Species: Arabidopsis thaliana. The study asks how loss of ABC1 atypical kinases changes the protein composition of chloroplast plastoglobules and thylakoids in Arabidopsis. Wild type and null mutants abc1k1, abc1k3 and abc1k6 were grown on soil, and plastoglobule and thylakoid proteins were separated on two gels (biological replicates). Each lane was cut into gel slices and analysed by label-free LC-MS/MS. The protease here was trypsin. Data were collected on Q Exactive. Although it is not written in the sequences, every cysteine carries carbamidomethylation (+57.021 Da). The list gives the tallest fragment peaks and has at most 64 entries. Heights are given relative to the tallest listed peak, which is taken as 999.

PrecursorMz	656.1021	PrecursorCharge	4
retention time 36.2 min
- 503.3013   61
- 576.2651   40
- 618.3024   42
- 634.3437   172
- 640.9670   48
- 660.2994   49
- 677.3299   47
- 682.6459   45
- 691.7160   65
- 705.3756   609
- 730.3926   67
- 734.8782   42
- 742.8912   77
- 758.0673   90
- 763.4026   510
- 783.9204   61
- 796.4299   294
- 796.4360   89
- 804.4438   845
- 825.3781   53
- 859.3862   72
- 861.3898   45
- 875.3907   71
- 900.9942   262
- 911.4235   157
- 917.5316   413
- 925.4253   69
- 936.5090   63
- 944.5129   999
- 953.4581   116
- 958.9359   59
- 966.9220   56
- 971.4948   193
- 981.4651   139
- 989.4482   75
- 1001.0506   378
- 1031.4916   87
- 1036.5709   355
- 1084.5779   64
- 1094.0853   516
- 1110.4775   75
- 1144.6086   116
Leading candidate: AYVTDALSGGRLEENKLVAMSQLR - 0.99
Theoretical neutral mass: 2620.3643 Da; Precursor mass error: +5.7 ppm; Neutral mass: 2620.379 Da; Residues the ladder does not order: A1-Y2, G9-K16, S21-R24
What each peak is:
944.5129: y17^2
804.4438: y7
705.3756: y6
1094.0853: y20^2
763.4026: y21^3
917.5316: y8
1001.0506: y18^2
1036.5709: y19^2
796.4299: y22^3
900.9942: y16^2
634.3437: y5
1144.6086: y21^2
503.3013: y4